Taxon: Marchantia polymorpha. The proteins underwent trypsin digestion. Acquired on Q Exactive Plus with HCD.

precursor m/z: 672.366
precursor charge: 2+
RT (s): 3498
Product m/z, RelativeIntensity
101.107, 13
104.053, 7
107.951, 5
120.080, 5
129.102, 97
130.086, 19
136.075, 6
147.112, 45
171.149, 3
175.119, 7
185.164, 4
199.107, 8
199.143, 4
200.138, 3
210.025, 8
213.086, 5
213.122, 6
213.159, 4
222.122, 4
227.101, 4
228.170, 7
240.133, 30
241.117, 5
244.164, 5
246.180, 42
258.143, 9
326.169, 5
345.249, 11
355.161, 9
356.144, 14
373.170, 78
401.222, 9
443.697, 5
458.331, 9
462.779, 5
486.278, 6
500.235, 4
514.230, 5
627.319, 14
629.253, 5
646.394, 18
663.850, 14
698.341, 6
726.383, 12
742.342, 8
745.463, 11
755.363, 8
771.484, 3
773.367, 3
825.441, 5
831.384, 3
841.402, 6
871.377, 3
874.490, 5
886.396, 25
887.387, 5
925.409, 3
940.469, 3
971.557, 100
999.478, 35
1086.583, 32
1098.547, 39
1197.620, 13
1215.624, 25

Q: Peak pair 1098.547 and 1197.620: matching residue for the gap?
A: The spacing of 99.073 matches valine (V), whose residue mass is 99.068.

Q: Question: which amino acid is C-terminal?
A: Lysine (K)

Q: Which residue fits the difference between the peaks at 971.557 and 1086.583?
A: Delta = 115.026; match: aspartate (D) (residue mass 115.027).

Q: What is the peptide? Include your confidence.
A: KEDPEVGMLVVK
Reliability: 99%

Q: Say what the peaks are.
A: a1 101.107 | imm M 104.053 | y1-H2O 129.102 | y1-NH3 130.086 | y1 147.112 | int(VV-CO) 171.149 | int(LV-CO) 185.164 | int(PE-CO) 199.107 | int(VV) 199.143 | int(DP) 213.086 | int(LV) 213.159 | int(PE) 227.101 | y2-H2O 228.170 | b2-H2O 240.133 | b2-NH3 241.117 | y2 246.180 | b2 258.143 | int(PEV) 326.169 | y3 345.249 | b3-H2O 355.161 | b3-NH3 356.144 | b3 373.170 | int(VGML) 401.222 | b8 2+ 443.697 | y4 458.331 | y9 2+ 486.278 | b9 2+ 500.235 | int(PEVGM) 514.230 | int(PEVGML) 627.319 | y6 646.394 | parent-NH3 2+ 663.850 | b6 698.341 | y7 745.463 | b7 755.363 | b8 886.396 | y9 971.557 | b9 999.478 | y10 1086.583 | b10 1098.547 | b11 1197.620 | y11 1215.624